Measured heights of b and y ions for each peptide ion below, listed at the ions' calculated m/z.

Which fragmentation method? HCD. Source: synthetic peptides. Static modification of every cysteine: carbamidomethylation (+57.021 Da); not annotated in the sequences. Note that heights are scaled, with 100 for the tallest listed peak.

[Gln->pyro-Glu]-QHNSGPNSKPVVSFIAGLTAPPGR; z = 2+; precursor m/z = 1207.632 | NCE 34
1908.070[2] <y19+>; 1696.974[6] <y17+>; 1609.942[8] <y16+>
1481.848[100] <y15+>; 1384.795[3] <y14+>; 1285.726[13] <y13+>
1228.607[4] <b12+>; 1186.658[19] <y12+>; 1129.538[2] <b11+>
1099.626[6] <y11+>; 1083.587[3] <y22++>; 1030.470[2] <b10+>
1026.565[3] <y21++>; 954.539[2] <y19++>; 952.557[8] <y10+>
933.417[13] <b9+>; 839.473[11] <y9+>; 805.322[9] <b8+>
768.436[8] <y8+>; 718.290[11] <b7+>; 711.415[3] <y7+>
604.247[2] <b6+>; 598.331[9] <y6+>; 507.195[15] <b5+>
497.283[9] <y5+>; 450.173[13] <b4+>; 426.246[38] <y4+>
363.141[14] <b3+>; 329.193[4] <y3+>; 249.098[11] <b2+>
175.119[7] <y1+>

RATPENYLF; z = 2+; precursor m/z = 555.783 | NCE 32
945.479[17] <b8+>; 832.395[88] <b7+>; 669.331[100] <b6+>
555.289[21] <b5+>; 416.701[14] <b7++>; 335.169[7] <b6++>
329.193[13] <b3+>; 279.170[15] <y2+>; 278.148[5] <b5++>
228.146[1] <b2+>; 166.086[35] <y1+>

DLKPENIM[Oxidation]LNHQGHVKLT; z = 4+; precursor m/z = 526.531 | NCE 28
810.436[15] <b7+>; 703.882[15] <y12++>; 697.352[69] <b6+>
662.019[8] <b17+++>; 647.340[92] <y11++>; 625.668[65] <y16+++>
583.309[100] <b5+>; 582.970[100] <y15+++>; 573.823[69] <y10++>
517.281[54] <y9++>; 507.605[8] <y13+++>; 469.591[38] <y12+++>
460.259[12] <y8++>; 431.896[15] <y11+++>; 405.721[8] <b7++>
391.730[8] <y7++>; 361.245[12] <y3+>; 357.213[4] <b3+>
349.179[12] <b6++>; 233.150[12] <y2+>; 229.118[19] <b2+>
120.066[42] <y1+>

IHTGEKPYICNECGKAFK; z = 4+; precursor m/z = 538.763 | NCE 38
1226.566[4] <y10+>; 1113.482[19] <y9+>; 953.451[14] <y8+>
926.473[4] <b8+>; 839.408[9] <y7+>; 743.844[7] <y12++>
710.365[28] <y6+>; 695.318[6] <y11++>; 680.321[3] <y17+++>
666.357[8] <b6+>; 613.786[9] <y10++>; 557.244[11] <y9++>
550.335[29] <y5+>; 538.262[12] <b5+>; 493.313[6] <y4+>
463.740[10] <b8++>; 409.219[5] <b4+>; 365.218[27] <y3+>
355.686[7] <y6++>; 352.198[10] <b3+>; 294.181[25] <y2+>
275.671[4] <y5++>; 255.141[4] <b7+++>; 251.150[100] <b2+>
183.113[4] <y3++>; 147.113[52] <y1+>

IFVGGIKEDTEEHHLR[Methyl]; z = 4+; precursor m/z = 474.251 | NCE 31
1179.539[7] <y9+>; 1050.496[4] <y8+>; 935.469[3] <y7+>
834.422[2] <y6+>; 817.418[5] <y14++>; 767.884[51] <y13++>
739.373[4] <y12++>; 710.863[4] <y11++>; 705.379[5] <y5+>
654.321[28] <y10++>; 595.309[4] <b11++>; 594.304[27] <y15+++>
590.273[12] <y9++>; 576.336[15] <y4+>; 545.281[53] <y14+++>
525.752[7] <y8++>; 512.258[49] <y13+++>; 493.251[10] <y12+++>
474.271[100] <b5+>; 468.238[12] <y7++>; 439.278[17] <y3+>
436.549[5] <y10+++>; 353.193[6] <y5++>; 302.219[10] <y2+>
288.672[12] <y4++>; 261.160[10] <b2+>; 220.142[4] <y3++>
189.135[17] <y1+>

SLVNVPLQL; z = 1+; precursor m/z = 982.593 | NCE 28
851.499[5] <b8+>; 723.440[3] <b7+>; 610.356[2] <b6+>
569.366[8] <y5+>; 513.303[24] <b5+>; 470.297[100] <y4+>
414.235[21] <b4+>; 373.245[3] <y3+>; 300.192[6] <b3+>
260.160[19] <y2+>; 201.123[5] <b2+>

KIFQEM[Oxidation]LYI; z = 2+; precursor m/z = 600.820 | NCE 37
906.475[47] <b7+>; 793.391[100] <b6+>; 646.356[95] <b5+>
517.313[24] <b4+>; 408.249[5] <y3+>; 397.199[14] <b6++>
389.255[22] <b3+>; 323.682[15] <b5++>; 295.165[67] <y2+>
259.160[6] <b4++>; 242.186[21] <b2+>; 132.102[72] <y1+>

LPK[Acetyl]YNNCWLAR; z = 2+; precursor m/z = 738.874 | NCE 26
1363.658[1] <y10+>; 1266.605[12] <y9+>; 1096.499[22] <y8+>
933.436[13] <y7+>; 819.393[4] <y6+>; 705.350[3] <y5+>
682.332[100] <y10++>; 658.356[1] <b5+>; 633.806[8] <y9++>
544.313[3] <b4+>; 381.250[12] <b3+>; 359.240[2] <y3+>
246.156[4] <y2+>; 211.144[2] <b2+>; 175.119[3] <y1+>

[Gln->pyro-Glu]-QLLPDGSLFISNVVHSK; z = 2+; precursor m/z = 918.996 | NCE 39
1499.785[11] <y14+>; 1402.733[14] <y13+>; 1287.706[13] <y12+>
1230.684[6] <y11+>; 1143.652[12] <y10+>; 1030.568[52] <y9+>
883.500[36] <y8+>; 770.416[54] <y7+>; 694.341[4] <b7+>
683.383[15] <y6+>; 607.309[7] <b6+>; 569.341[14] <y5+>
550.287[5] <b5+>; 371.204[100] <y3+>; 338.207[7] <b3+>
234.145[34] <y2+>; 225.123[6] <b2+>; 147.113[8] <y1+>

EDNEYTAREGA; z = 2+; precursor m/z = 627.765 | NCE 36
1125.481[3] <y10+>; 1108.454[4] <b9+>; 1010.454[13] <y9+>
896.411[20] <y8+>; 767.368[90] <y7+>; 604.305[100] <y6+>
503.257[43] <y5+>; 432.220[17] <y4+>; 359.120[9] <b3+>
245.077[11] <b2+>; 147.076[4] <y2+>

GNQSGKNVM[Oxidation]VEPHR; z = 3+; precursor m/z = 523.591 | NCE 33
997.488[17] <y8+>; 932.425[3] <b9+>; 883.445[11] <y7+>
785.390[17] <b8+>; 784.377[28] <y6+>; 686.322[6] <b7+>
637.342[68] <y5+>; 635.322[6] <y11++>; 591.806[3] <y10++>
538.273[44] <y4+>; 499.248[5] <y8++>; 466.716[3] <b9++>
442.226[3] <y7++>; 409.231[100] <y3+>; 393.199[3] <b8++>
392.692[5] <y6++>; 319.174[3] <y5++>; 312.178[5] <y2+>
205.119[5] <y3++>; 175.119[21] <y1+>

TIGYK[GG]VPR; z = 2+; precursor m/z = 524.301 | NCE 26
833.463[100] <y6+>; 776.430[10] <b6+>; 677.362[2] <b5+>
613.378[13] <y4+>; 473.777[6] <y7++>; 417.235[16] <y6++>
388.719[3] <b6++>; 371.240[5] <y3+>; 272.172[9] <y2+>
215.139[18] <b2+>; 175.119[2] <y1+>

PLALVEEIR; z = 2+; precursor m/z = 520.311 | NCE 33
942.562[33] <y8+>; 829.478[100] <y7+>; 758.441[32] <y6+>
645.357[34] <y5+>; 546.288[17] <y4+>; 494.334[2] <b5+>
417.246[6] <y3+>; 395.265[9] <b4+>; 288.203[16] <y2+>
282.181[36] <b3+>; 211.144[41] <b2+>; 175.119[8] <y1+>

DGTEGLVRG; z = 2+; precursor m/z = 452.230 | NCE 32
731.405[9] <y7+>; 630.357[55] <y6+>; 501.314[100] <y5+>
444.293[14] <y4+>; 331.209[18] <y3+>; 274.103[9] <b3+>
232.140[12] <y2+>; 173.056[10] <b2+>